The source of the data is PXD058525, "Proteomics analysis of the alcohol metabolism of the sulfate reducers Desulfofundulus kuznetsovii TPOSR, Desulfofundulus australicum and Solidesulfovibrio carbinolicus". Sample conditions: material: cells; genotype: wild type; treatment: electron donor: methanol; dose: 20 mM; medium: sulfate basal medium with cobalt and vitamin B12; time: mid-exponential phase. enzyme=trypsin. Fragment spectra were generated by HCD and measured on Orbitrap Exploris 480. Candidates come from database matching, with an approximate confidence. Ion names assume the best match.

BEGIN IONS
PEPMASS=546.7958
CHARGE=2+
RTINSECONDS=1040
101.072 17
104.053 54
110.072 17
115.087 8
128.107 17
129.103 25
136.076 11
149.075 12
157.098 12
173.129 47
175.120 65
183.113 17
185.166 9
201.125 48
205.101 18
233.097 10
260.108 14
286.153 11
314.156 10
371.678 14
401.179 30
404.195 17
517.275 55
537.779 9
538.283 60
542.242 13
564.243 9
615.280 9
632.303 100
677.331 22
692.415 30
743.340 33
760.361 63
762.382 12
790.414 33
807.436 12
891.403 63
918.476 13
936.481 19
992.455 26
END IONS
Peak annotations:
imm Q 101.072
imm Y 136.076
y1 175.120
b2 286.153
b3 401.179
parent-NH3++ 538.283
b4 564.243
b5 677.331
y5 692.415
b6 790.414
y6 807.436
b7 918.476
y7 936.481
Proposed sequence: REDYLLQR (99%)
Calculated monoisotopic mass: 1091.5724 Da
Error: +4.3 ppm
Explained intensity: 31%
Bonds covered: 7 of 7
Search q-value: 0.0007
Order taken from the database: none